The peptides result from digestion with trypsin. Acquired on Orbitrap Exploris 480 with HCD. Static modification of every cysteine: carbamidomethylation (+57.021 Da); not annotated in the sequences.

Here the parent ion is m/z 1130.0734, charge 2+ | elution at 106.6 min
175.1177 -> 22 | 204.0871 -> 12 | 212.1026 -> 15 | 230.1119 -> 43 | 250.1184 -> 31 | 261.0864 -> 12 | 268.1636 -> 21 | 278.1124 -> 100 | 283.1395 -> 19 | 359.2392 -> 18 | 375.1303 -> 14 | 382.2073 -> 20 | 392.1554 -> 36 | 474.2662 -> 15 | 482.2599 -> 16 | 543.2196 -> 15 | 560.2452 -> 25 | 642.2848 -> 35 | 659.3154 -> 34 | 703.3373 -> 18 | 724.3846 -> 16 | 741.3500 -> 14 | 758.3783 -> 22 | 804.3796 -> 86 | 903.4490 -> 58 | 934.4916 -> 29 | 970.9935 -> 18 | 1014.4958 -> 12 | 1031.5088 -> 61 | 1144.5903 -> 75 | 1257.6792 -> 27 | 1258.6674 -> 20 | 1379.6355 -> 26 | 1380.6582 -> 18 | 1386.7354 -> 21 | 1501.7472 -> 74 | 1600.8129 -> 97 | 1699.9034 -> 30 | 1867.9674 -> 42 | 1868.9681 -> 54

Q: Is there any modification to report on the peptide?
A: No, none.

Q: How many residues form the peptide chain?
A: 20 residues long.

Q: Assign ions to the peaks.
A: 175.1177 y1 +R, 359.2392 y3 +AI, 474.2662 y4 +D, 703.3373 y6 +ND, 804.3796 y7 +T, 903.4490 y8 +V, 1031.5088 y9 +Q, 1144.5903 y10 +L, 1257.6792 y11 +I, 1386.7354 y12 +E, 1501.7472 y13 +D, 1600.8129 y14 +V, 1699.9034 y15 +V, 1867.9674 y17 +PA, 934.4916 y17++, 278.1124 b2 +NY, 392.1554 b3 +N, 560.2452 b5 +PA, 659.3154 b6 +V, 758.3783 b7 +V, 1014.4958 y9-NH3, 261.0864 b2-NH3, 375.1303 b3-NH3, 543.2196 b5-NH3, 642.2848 b6-NH3, 741.3500 b7-NH3, 250.1184 a2, 212.1026 NP internal, 268.1636 PAV internal, 283.1395 NPA internal, 382.2073 NPAV internal, 482.2599 PAVVD internal, 1868.9681 y17 13C

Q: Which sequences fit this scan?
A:
1) NYNPAVVDEILQVTNDDAIR | 90%

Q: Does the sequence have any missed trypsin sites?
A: The peptide contains none.

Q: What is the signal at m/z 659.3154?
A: Ion: b6. m/z: 659.3154. Corresponds to the first 6 residues (NYNPAV), charge 1+.